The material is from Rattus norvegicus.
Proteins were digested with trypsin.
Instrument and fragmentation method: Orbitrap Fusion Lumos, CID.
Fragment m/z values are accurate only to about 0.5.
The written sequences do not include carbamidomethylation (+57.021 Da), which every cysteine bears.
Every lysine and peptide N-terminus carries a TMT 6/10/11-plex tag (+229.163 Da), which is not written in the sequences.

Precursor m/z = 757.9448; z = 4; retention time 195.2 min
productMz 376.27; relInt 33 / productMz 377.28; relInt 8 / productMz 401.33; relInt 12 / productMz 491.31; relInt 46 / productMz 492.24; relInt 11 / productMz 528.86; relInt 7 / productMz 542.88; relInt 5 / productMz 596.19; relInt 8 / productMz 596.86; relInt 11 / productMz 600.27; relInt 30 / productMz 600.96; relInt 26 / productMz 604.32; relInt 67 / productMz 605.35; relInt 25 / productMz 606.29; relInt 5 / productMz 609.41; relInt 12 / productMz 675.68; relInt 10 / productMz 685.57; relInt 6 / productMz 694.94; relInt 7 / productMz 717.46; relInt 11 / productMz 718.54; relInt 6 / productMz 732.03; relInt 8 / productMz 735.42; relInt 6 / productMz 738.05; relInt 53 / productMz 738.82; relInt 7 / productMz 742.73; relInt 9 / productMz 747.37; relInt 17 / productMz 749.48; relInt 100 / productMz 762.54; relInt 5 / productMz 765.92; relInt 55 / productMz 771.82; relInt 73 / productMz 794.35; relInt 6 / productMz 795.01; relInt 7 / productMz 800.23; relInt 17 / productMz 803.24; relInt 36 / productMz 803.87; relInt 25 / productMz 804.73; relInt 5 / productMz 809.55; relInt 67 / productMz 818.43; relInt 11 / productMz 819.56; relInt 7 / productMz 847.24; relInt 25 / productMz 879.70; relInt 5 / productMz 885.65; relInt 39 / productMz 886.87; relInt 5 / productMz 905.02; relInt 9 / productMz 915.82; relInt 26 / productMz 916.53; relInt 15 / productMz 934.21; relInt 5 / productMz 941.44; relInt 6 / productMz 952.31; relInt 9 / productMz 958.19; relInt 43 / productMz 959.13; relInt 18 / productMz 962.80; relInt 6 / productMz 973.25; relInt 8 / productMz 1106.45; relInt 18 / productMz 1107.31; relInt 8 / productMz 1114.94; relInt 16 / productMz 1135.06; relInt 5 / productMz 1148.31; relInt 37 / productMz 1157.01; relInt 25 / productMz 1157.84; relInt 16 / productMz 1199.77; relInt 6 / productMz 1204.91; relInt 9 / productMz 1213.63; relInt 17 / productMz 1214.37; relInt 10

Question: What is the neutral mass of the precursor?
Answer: With 1.00728 as the proton mass, (m/z − 1.00728) × 4 = 3027.750 Da.

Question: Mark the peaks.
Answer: 376.27 y_1, 377.28 y_1 iso1, 401.33 b_3(2+), 491.31 y_2, 492.24 y_2 iso1, 542.88 b_5(2+), 600.27 b_6(2+), 604.32 y_3, 605.35 y_3 iso1, 609.41 b_12(3+), 685.57 b_8(2+), 717.46 y_4, 718.54 y_4 iso1, 738.05 b_16(3+), 771.82 b_17(3+), 809.55 b_18(3+), 818.43 y_5, 819.56 y_5 iso1, 915.82 y_15(2+), 962.80 b_13(2+), 973.25 y_16(2+), 1106.45 b_16(2+), 1114.94 y_18(2+), 1157.01 b_17(2+), 1199.77 b_6, 1213.63 b_18(2+)

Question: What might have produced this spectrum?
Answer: TKLPWDAVGRLEVGTETIIDK
Estimated probability: 0.99

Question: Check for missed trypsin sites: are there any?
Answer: The enzyme failed to cut after K2 and R10, giving a count of 2.

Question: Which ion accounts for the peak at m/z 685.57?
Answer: The ion b_8(2+) gives the peak at m/z 685.57; it corresponds to the first 8 residues (TKLPWDAV), charge 2+.